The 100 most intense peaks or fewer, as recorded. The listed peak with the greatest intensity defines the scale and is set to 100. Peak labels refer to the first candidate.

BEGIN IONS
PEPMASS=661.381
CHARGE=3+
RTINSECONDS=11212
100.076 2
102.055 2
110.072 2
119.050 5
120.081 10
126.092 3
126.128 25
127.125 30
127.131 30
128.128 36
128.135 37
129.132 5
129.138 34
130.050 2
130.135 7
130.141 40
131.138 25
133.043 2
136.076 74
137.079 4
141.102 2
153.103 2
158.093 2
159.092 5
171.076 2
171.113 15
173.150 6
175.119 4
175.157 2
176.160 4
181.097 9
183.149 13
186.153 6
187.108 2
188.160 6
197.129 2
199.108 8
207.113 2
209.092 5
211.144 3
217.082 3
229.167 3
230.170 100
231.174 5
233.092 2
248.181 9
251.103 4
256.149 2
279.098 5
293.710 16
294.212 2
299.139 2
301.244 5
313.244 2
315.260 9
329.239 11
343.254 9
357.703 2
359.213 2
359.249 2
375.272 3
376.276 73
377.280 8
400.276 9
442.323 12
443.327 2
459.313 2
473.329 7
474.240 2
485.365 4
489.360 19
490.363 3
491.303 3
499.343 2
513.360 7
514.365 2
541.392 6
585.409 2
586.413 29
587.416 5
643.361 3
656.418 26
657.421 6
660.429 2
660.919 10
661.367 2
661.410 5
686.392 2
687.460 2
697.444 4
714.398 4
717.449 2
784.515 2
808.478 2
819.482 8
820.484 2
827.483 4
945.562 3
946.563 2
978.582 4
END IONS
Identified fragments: y1 (376.276), y2 (489.360), y3 (586.413), y3++ (293.710), y4 (687.460), y5 (784.515), b1 (329.239), b2 (442.323), b3 (541.392), b4 (656.418), b5 (819.482), y1-NH3 (359.249), a1 (301.244), int. TP-CO (171.113), int. TP-H2O (181.097), int. PL-CO (183.149), int. TP (199.108), int. PL (211.144), int. DT (217.082), int. DY-CO (251.103), int. DY (279.098), imm Y (136.076), intact tag (230.170), reporter (126.128), reporter (127.125), reporter (127.131), reporter (128.128), reporter (128.135), reporter (129.132), reporter (129.138), reporter (130.135), reporter (130.141), reporter (131.138), imm Y isotope (137.079), intact tag isotope (231.174), y3++ isotope (294.212), y1 isotope (377.280), b2 isotope (443.327), y2 isotope (490.363), y3 isotope (587.416), b4 isotope (657.421), b5 isotope (820.484)
Putative peptide: (tmt)-VLVDYYDTPTPLK(tmt), 99%
Modifications: a TMT 6/10/11-plex tag on the N-terminus and a TMT 6/10/11-plex tag on K13
Formula: C88[13C]8H150N16[15N]2O26
Matched intensity: 78%
Bond coverage: 10 of 12
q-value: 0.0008
Observed mass: 1981.121 Da
Order not shown by the fragments: Y6-T8

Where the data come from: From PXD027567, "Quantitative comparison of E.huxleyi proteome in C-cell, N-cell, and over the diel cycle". Biological source: Emiliania huxleyi. The protease used was trypsin. Instrument: Q Exactive HF (fragmentation by HCD).